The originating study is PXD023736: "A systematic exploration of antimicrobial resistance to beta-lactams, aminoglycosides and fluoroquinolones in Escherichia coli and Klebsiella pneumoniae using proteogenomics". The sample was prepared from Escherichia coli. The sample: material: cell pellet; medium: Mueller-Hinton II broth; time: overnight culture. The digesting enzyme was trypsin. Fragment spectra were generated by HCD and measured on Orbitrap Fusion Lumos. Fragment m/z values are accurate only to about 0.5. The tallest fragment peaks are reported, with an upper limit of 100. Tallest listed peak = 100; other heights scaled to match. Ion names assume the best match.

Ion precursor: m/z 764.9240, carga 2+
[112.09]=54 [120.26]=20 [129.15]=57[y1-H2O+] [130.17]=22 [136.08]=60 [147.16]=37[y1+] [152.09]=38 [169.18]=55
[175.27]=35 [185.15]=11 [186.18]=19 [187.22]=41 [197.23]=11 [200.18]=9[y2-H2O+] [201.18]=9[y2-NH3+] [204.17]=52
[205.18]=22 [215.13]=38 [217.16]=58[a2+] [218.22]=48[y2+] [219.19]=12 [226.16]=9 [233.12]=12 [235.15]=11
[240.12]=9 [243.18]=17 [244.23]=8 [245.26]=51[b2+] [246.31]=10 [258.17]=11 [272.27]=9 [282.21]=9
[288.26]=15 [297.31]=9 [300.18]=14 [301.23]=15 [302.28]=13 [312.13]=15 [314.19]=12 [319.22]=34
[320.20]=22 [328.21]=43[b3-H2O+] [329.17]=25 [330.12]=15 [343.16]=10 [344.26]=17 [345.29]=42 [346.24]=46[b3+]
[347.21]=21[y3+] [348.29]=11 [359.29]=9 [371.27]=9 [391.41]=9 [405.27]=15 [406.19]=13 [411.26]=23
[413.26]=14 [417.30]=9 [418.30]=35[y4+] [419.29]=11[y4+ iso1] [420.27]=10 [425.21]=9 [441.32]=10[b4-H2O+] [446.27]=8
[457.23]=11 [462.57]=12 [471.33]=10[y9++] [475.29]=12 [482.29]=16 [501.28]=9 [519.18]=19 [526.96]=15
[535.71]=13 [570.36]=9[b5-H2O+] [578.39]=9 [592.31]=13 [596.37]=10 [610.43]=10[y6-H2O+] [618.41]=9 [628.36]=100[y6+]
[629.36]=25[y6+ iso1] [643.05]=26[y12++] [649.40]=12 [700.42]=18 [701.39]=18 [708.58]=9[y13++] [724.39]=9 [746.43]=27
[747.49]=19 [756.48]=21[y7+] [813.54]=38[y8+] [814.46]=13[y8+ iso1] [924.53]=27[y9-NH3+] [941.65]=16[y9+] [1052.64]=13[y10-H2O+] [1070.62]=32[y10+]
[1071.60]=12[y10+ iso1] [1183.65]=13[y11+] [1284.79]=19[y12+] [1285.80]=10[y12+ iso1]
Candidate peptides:
#1 LMTLEQGKPLAEAK 99%
Chemical formula: C67H117N17O21S | Calculated monoisotopic mass: 1527.8331 Da | Precursor error: +0.2 ppm | Matched intensity: 40% | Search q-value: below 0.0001 | From protein: Succinate-semialdehyde dehydrogenase [NADP(+)] GabD (gabD, P25526) | Residues: 93-106 | Species: Escherichia coli | Precursor neutral mass: 1527.833 Da | Residues the ladder does not order: P9-L10